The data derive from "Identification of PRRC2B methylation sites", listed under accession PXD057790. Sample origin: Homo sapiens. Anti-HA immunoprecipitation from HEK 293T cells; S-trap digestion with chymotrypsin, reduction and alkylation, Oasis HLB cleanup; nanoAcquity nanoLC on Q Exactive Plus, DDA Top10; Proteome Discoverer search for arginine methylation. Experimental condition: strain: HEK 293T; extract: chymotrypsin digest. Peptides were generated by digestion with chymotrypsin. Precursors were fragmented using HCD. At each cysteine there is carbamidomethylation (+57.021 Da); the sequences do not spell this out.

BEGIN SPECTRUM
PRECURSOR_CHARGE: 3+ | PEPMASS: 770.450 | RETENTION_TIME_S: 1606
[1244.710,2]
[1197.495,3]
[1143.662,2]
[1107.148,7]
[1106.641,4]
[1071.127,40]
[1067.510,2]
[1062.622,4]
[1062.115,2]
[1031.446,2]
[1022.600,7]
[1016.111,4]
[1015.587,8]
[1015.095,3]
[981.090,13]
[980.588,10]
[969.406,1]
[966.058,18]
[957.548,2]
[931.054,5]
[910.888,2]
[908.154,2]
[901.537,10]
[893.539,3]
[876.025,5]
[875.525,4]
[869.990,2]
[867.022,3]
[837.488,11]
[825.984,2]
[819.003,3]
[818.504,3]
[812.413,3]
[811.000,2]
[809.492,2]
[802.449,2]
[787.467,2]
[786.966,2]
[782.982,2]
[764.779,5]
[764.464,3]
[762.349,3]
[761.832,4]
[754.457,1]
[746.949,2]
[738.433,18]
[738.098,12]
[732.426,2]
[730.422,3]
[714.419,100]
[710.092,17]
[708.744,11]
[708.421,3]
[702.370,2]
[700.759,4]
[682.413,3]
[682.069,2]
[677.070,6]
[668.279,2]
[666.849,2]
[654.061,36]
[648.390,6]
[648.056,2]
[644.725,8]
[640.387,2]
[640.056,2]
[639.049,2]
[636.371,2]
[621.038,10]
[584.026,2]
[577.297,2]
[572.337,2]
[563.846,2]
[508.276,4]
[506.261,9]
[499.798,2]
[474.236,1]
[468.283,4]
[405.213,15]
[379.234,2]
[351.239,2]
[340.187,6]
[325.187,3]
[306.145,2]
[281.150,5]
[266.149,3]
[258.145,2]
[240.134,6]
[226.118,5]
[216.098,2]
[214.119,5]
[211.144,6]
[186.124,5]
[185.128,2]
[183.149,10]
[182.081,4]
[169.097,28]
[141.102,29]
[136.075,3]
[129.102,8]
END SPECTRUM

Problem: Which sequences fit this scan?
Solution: PAPIEKTISKTKGRPKAPQVY
Confidence: confident
Not ruled out: none found

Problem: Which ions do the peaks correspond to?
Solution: 714.42 y19+++, 1071.13 y19++, 141.10 a2, 169.10 b2, 966.06 y17++, 738.43 y20+++ M+1, 738.10 y20+++, 837.49 y15++, 901.54 y16++, 506.26 y4, 1107.15 y20++ M+1, 1022.60 y18++, 340.19 int(PIE), 281.15 y2, 764.78 prec-NH3+++, 1106.64 y20++, 182.08 y1, 508.28 b5, 1062.62 y19-NH3++, 468.28 int(PIEK), 266.15 b3, 1015.10 b19++, 325.19 int(PQV), 730.42 y13++, 682.41 int(PIEKTI), 893.54 b17-H2O++, 867.02 b16++, 136.08 Imm-Y, 802.45 y7, 351.24 a4, 577.30 y5, 682.07 y18+++, 1244.71 y11, 379.23 b4, 957.55 y17-NH3++, 1062.12 y19-H2O++, 636.37 b6, 787.47 y14++ M+1, 1143.66 y10, 786.97 y14++, 572.34 y10++, 754.46 b14++